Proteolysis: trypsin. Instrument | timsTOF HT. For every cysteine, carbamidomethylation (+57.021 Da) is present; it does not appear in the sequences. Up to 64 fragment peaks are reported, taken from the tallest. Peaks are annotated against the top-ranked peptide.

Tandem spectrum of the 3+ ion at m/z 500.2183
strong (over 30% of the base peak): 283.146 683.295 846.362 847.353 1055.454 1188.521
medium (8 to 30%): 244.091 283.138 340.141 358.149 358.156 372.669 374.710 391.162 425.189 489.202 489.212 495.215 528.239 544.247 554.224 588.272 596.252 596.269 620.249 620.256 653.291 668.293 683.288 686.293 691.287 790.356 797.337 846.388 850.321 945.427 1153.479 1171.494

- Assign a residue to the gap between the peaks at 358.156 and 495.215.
  The separation is 137.059, consistent with histidine (H) at residue mass 137.059.

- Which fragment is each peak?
  int. DQ at 244.091 | a2 at 283.146 | y3 at 358.156 | int. FDQ at 391.162 | int. YSTH at 489.212 | y4 at 495.215 | y9-H2O++ at 528.239 | b4 at 554.224 | y5 at 596.269 | b5 at 653.291 | y11++ at 668.293 | y6 at 683.295 | y7 at 846.362 | y8 at 945.427 | y10-NH3 at 1171.494 | y10 at 1188.521

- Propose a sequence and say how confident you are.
  YFDQVYSTHMAH
Assignment confidence: near certain